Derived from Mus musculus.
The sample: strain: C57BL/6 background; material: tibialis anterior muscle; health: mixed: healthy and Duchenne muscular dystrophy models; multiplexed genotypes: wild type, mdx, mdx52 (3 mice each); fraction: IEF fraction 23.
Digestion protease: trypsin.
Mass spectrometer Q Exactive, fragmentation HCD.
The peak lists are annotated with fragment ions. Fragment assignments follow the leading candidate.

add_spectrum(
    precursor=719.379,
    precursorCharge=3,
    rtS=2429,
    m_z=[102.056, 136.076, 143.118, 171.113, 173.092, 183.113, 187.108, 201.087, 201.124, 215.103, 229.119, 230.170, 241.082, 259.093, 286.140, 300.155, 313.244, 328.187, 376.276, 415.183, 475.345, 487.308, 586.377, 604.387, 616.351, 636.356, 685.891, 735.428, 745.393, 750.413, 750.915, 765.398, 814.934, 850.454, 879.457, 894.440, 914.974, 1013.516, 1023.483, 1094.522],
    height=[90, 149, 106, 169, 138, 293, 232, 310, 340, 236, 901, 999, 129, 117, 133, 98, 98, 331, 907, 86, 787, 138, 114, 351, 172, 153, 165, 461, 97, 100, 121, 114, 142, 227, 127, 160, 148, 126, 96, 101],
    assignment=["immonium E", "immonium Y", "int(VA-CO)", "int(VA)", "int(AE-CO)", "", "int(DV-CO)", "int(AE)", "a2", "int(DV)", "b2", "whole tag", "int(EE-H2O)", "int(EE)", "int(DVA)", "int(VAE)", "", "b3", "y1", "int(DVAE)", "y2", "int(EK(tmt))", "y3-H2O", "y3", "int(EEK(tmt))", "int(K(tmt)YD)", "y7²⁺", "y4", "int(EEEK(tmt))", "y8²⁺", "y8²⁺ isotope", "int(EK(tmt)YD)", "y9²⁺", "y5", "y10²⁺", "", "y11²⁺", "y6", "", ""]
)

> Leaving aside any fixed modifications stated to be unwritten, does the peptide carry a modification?
Yes, it bears a TMT 6/10/11-plex tag on K8 and a TMT 6/10/11-plex tag on K14.

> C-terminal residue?
K = lysine.

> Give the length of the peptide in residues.
Residue count: 14.

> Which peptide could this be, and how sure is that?
IDVAEEEK(tmt)YDMEVK(tmt)
How sure: very strong
Runners-up: none

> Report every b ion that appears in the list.
b2 and b3.